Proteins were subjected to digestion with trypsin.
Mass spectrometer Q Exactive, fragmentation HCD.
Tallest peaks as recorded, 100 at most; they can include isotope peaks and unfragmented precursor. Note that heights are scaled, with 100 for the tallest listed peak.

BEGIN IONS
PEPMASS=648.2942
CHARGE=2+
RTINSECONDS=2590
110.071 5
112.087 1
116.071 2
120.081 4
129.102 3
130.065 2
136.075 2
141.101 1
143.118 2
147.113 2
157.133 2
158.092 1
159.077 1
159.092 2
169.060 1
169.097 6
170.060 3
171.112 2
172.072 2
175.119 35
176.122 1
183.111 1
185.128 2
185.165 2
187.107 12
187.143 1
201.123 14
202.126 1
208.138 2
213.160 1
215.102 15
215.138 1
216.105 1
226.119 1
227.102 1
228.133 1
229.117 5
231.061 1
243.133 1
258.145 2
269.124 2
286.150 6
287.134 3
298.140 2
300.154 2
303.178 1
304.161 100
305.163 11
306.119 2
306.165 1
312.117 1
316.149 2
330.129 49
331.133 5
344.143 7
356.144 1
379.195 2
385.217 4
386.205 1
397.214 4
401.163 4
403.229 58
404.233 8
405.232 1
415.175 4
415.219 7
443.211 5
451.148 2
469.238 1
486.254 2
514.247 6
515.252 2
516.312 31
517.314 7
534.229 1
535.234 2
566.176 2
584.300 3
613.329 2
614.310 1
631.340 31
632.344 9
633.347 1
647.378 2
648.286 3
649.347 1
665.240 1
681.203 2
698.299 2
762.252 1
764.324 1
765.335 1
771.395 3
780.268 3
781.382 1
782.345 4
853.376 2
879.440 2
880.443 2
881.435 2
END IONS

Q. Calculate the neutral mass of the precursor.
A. 1294.574 Da, from (m/z − 1.00728) × 2.

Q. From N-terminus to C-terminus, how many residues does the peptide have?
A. A total of 11 residues.

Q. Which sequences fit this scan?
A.
* VDDIAC(triox)DLVER - fairly high

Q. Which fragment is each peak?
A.
y2: 304.161
y3: 403.229
b3: 330.129
y1: 175.119
y4: 516.312
y5: 631.340
b2: 215.102
internal DI-CO: 201.123
a2: 187.107
y2+i: 305.163
y5+i: 632.344
y3+i: 404.233
y4+i: 517.314
a4: 415.219
internal DDI: 344.143
b5: 514.247
y2-H2O: 286.150
b3+i: 331.133
b4: 443.211
internal DI: 229.117
y3-H2O: 385.217
y2-NH3: 287.134
b7: 780.268
internal DIA: 300.154
internal IA: 185.128
a5: 486.254
y7: 853.376
internal DIAC(triox): 451.148
internal LV-CO: 185.165
b5+i: 515.252
y5-H2O: 613.329
internal IA-CO: 157.133
y6-H2O: 764.324
internal LV: 213.160
b2+i: 216.105
y5+2i: 633.347
internal DD: 231.061
y2+2i: 306.165
y1+i: 176.122
b6: 665.240
b7-H2O: 762.252
y3-NH3: 386.205
b3-H2O: 312.117
immonium R-NH3: 112.087
internal DI-CO+i: 202.126
y5-NH3: 614.310
y1-NH3: 158.092

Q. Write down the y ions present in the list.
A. y1, y2, y3, y4, y5 and y7.

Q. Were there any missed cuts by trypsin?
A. Count: 0.

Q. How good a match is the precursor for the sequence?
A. Against the calculated m/z of 648.2928, the error is +2.1 ppm.

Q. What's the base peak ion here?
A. m/z 304.161 is y2: the last 2 residues (ER), charge 1+.